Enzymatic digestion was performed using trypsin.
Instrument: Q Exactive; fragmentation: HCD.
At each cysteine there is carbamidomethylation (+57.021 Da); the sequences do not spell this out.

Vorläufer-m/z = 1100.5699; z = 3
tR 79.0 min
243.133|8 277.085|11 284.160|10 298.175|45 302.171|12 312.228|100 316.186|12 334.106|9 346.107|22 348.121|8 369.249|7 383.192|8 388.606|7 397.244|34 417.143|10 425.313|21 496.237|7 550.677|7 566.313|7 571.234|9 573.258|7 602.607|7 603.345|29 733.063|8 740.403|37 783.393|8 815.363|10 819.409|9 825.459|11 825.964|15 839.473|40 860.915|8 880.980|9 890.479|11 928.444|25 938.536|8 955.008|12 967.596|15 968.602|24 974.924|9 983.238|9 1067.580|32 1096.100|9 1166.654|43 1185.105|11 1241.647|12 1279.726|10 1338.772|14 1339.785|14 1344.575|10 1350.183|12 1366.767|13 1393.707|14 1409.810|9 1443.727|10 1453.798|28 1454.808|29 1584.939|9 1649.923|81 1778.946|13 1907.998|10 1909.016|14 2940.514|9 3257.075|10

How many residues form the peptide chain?
Residue count: 30.

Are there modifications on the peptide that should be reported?
Yes, it bears oxidation on M10.

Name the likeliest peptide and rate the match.
TITVTSSEIM(ox)EALEEPVSSIVEVVHSVLER
Assignment confidence: 99%

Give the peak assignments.
1649.923 is y15, 298.175 is b3-H2O, 1166.654 is y10, 839.473 is y7, 740.403 is y6, 397.244 is b4-H2O, 1067.580 is y9, 1454.808 is y13 iso1, 603.345 is b6, 1453.798 is y13, 825.964 is y15++ iso1, 1909.016 is y17 iso1, 1366.767 is y12, 1778.946 is y16, 316.186 is b3, 302.171 is y5++, 825.459 is y15++, 277.085 is M(ox)E internal, 1907.998 is y17, 1279.726 is y11, 284.160 is PVS internal, 880.980 is y16-H2O++, 819.409 is b8, 243.133 is EI internal, 938.536 is y8, 348.121 is M(ox)EA internal

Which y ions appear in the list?
y5, y6, y7, y8, y9, y10, y11, y12, y13, y15, y16 and y17.

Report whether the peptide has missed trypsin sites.
No site was missed.

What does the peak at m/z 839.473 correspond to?
Identity of m/z 839.473: y7 - the last 7 residues (VHSVLER), charge 1+.

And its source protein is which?
Cell shape-determining protein MreB (mreB, A3DIP0, Acetivibrio thermocellus), residues 240 to 269.